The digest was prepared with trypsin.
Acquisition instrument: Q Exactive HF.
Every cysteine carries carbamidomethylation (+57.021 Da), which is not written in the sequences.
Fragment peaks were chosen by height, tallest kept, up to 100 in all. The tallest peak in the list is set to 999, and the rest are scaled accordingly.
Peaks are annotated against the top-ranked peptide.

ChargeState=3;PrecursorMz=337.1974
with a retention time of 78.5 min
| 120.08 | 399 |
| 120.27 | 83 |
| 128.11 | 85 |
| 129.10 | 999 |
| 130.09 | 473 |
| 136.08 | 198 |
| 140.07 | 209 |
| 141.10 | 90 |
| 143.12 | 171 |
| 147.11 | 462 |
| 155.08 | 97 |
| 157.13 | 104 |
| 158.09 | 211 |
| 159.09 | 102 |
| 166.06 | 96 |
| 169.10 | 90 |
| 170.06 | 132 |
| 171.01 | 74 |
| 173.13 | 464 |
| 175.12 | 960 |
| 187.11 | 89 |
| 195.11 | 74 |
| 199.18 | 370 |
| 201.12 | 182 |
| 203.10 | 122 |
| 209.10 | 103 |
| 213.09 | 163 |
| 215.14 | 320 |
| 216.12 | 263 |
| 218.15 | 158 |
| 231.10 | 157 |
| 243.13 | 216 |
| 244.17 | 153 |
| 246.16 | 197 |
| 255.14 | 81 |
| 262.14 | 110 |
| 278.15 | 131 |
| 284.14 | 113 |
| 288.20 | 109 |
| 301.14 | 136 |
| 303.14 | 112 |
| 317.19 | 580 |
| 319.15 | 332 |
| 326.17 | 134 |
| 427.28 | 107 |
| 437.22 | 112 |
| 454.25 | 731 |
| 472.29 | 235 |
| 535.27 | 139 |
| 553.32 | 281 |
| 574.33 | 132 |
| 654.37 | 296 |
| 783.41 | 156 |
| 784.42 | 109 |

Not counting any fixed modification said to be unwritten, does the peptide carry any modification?
No, none.

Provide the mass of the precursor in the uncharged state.
1008.570 Da, found by subtracting 1.00728 from the m/z and multiplying the difference by 3.

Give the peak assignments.
y1 at 175.12, y2 at 246.16, y3 at 317.19, y4 at 454.25, y5 at 553.32, y6 at 654.37, y7 at 783.41, y1-NH3 at 158.09, y4-NH3 at 437.22, a2 at 199.18

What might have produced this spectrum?
#1 IIETVHAAR: high, 99%